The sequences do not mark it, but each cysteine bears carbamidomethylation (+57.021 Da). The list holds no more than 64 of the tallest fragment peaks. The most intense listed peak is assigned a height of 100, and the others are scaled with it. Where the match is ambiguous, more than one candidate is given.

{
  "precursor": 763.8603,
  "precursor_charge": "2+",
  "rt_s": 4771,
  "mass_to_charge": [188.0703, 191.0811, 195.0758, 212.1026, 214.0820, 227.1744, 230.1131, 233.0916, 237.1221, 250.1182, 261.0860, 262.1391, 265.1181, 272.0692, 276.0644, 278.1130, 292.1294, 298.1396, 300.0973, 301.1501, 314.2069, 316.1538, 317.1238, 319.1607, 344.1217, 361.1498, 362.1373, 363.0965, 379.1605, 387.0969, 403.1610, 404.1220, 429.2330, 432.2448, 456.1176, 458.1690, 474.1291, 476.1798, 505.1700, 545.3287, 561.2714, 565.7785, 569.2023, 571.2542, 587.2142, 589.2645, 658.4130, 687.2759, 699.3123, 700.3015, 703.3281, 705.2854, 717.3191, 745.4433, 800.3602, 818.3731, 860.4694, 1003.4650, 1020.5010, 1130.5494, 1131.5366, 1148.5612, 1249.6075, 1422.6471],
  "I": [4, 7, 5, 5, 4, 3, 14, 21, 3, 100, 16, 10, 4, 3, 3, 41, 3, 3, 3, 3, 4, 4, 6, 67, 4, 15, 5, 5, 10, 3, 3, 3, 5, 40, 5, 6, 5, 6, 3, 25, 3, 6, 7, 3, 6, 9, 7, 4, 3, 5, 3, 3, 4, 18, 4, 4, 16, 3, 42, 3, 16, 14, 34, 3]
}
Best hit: NYTQCDSLLIGDK (confidence 99%)
Modifications: only the fixed ones
Molecular formula: C64H103N17O24S
Mass error: -1.4 ppm
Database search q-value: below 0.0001
Protein's organism: Ruegeria pomeroyi
What each peak is: 212.1026 TQ-H2O internal; 227.1744 LL internal; 230.1131 TQ internal; 237.1221 YT-CO internal; 250.1182 a2; 261.0860 b2-NH3; 262.1391 y2; 265.1181 YT internal; 276.0644 CD internal; 278.1130 b2; 301.1501 y3-H2O; 314.2069 SLL internal; 319.1607 y3; 361.1498 b3-H2O; 362.1373 b3-NH3; 363.0965 CDS internal; 379.1605 b3; 404.1220 QCD internal; 429.2330 DSLL internal; 432.2448 y4; 476.1798 CDSL internal; 505.1700 TQCD internal; 545.3287 y5; 565.7785 y10-H2O^2; 658.4130 y6; 745.4433 y7; 860.4694 y8; 1020.5010 y9; 1130.5494 y10-H2O; 1131.5366 y10-NH3; 1148.5612 y10; 1249.6075 y11

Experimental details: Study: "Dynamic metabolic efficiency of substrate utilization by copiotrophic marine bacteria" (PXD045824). Species in the dataset: Alteromonas macleodii and Ruegeria pomeroyi DSS-3. Conditions of this sample: strain: DSS-3; material: cells; medium: acetate. Enzyme: trypsin. MS/MS acquired on Orbitrap Fusion.